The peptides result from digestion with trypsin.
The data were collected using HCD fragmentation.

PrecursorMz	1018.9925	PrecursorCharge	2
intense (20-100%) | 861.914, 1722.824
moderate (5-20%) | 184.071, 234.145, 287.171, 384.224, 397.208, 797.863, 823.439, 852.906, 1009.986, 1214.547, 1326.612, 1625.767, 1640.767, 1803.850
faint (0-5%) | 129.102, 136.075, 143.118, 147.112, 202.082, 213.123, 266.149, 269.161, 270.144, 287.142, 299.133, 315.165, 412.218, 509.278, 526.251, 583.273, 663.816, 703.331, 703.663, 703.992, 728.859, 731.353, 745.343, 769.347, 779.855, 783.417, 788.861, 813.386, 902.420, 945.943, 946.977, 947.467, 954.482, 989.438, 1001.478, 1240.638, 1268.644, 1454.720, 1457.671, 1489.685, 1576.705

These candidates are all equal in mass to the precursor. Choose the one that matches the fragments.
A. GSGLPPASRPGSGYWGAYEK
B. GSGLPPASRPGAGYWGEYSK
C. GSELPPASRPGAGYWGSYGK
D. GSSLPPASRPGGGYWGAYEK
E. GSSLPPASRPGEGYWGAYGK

(B)
The number of matched b and y ions is 14 for A, 25 for B, 4 for C, 3 for D and 3 for E.

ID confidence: 0.99
Assigned peaks:
129.102,y1-H2O+
136.075,imm. Y
147.112,y1+
184.071,b3-H2O+
202.082,b3+
234.145,y2+
266.149,internal-PPA
287.171,a4+
315.165,b4+
384.224,a5+
397.208,y3+
412.218,b5+
509.278,b6+
526.251,y4+
583.273,y5+
769.347,y6+
813.386,y15++
823.439,b9+
852.906,y16-H2O++
861.914,y16++
902.420,b18++
945.943,b19++
946.977,y18++
989.438,y8+
1009.986,precursor-H2O++
1214.547,y11+
1240.638,a14+
1268.644,b14+
1454.720,b15+
1457.671,y13+
1625.767,y15+
1640.767,b17+
1722.824,y16+
1803.850,b18+